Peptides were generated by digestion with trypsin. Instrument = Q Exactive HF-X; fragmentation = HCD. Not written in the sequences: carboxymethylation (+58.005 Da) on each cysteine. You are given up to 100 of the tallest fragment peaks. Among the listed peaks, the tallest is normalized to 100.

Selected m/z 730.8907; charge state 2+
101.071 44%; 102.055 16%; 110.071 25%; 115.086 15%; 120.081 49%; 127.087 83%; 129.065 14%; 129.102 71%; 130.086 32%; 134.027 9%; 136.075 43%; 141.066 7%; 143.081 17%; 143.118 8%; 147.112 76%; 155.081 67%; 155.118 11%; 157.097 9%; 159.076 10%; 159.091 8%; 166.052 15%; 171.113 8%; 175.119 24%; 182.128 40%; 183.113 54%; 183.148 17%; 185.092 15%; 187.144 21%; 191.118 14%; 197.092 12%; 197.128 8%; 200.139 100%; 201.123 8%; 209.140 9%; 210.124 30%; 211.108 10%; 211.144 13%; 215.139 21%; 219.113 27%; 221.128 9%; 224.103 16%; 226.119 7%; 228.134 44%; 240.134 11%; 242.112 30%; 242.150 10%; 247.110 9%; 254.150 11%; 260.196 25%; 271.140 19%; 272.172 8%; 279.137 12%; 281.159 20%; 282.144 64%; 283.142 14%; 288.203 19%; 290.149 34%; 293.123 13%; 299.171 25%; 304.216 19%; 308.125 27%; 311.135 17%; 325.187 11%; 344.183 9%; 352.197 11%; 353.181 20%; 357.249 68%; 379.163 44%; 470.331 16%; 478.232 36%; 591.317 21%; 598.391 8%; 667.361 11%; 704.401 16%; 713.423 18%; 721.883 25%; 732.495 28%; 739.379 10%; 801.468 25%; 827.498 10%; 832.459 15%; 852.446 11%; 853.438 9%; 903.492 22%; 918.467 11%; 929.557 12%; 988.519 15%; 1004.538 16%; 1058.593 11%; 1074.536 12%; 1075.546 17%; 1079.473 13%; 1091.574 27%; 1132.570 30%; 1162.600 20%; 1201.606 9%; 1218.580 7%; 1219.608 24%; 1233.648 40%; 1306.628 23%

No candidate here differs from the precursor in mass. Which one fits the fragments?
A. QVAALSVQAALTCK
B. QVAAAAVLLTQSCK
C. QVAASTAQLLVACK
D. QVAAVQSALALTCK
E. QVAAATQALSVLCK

C = QVAASTAQLLVACK.

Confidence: high
Assigned peaks: {"a1": 101.07, "y1-H2O": 129.10, "y1-NH3": 130.09, "y1": 147.11, "a2": 200.14, "b2-H2O": 210.12, "b2-NH3": 211.11, "b2": 228.13, "int. VAA": 242.15, "b3-H2O": 281.16, "b3-NH3": 282.14, "b3": 299.17, "y2": 308.13, "b4-H2O": 352.20, "b4-NH3": 353.18, "y3": 379.16, "y4": 478.23, "y5": 591.32, "y6": 704.40, "precursor-H2O²⁺": 721.88, "b8-H2O": 739.38, "y7": 832.46, "b9-H2O": 852.45, "b9-NH3": 853.44, "y8": 903.49, "y9": 1004.54, "y10": 1091.57, "y11": 1162.60, "y12": 1233.65}